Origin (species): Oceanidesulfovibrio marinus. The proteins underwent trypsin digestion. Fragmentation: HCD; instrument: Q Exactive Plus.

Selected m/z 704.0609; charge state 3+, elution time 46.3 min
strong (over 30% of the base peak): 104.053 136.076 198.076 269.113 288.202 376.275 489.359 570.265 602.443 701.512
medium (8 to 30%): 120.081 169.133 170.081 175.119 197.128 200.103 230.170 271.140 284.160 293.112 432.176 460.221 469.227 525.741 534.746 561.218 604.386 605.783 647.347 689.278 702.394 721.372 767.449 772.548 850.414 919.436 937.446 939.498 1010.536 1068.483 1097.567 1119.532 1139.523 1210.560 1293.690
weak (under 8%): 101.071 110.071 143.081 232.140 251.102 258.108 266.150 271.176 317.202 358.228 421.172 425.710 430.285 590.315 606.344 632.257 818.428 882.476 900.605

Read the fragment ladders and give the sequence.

Precursor: m/z 704.0609; charge: 3+; neutral mass: 2109.161 Da.

y-ion series, C-terminus onward, starting at 19.018 (water plus a proton):
y1 376.275: +357.257 = K(+229.16)
y2 489.359: +113.084 = L/I
y3 602.443: +113.084 = L/I
y4 701.512: +99.069 = V
y5 772.548: +71.036 = A
y6 900.605: +128.057 = Q
The gap from the last y ion to the whole peptide (MH+) is 1209.56, which corresponds to an unassigned stretch

With a proton (1.007) as the starting point, the b ladder from the N-terminus reads:
b? 358.228: +357.221 = possibly Q, or A + G, after taking off the terminal +229.16
b? 606.344: +248.116 = possibly F + T
b? 721.372: +115.028 = D
b? 850.414: +129.042 = E
b? 937.446: +87.032 = S
b? 1068.483: +131.037 = M
b? 1139.523: +71.040 = A
b? 1210.560: +71.037 = A

Reading, N- to C-terminus: [gap 357.221][gap 248.116]DESMAAQAVLLK[TMT6plex] (unresolved stretches are given as masses). L stands for leucine or isoleucine, which have the same mass.

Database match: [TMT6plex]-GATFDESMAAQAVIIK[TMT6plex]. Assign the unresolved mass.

357.221 = [TMT6plex]-GA (calculated 357.222)
248.116 = TF (calculated 248.116)
Calculated mass 2109.155 Da; observed 2109.161 Da.

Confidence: high, 99%
Assignments:
* 376.275 = y1
* 489.359 = y2
* 602.443 = y3
* 701.512 = y4
* 772.548 = y5
* 900.605 = y6
* 358.228 = b2
* 606.344 = b4
* 721.372 = b5
* 850.414 = b6
* 937.446 = b7
* 1068.483 = b8
* 1139.523 = b9
* 1210.560 = b10
* 919.436 = b7-H2O
* 271.140 = internal AAQ
* 101.071 = immonium Q
* 104.053 = immonium M
* 120.081 = immonium F
* 230.170 = whole tag
Likely co-fragmented peptide: [TMT6plex]-SIC[Carbamidomethyl]DLWDLR (2+, m/z 703.87): y1 175.119, y2 288.202, b2 430.285, b3 590.315, y5 702.394, b5 818.428, b7 1119.532